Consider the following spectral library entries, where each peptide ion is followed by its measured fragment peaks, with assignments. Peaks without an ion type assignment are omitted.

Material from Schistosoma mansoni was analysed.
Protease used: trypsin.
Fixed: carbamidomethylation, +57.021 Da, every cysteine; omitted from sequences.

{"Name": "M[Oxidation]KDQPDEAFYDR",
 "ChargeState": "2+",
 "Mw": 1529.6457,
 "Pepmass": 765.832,
 "mz": [158.092, 175.119, 212.140, 276.138, 327.167, 391.165, 600.279, 671.316, 800.359, 915.385, 1012.438, 1140.487, 1255.522],
 "intensity": [3, 29, 7, 6, 3, 18, 9, 13, 25, 9, 100, 22, 24],
 "annotation": ["y1-NH3", "y1", "b2-CH4SO", "b2", "b3-CH4SO", "b3", "y4", "y5", "y6", "y7", "y8", "y9", "y10"]}
Certainty: very strong, 99%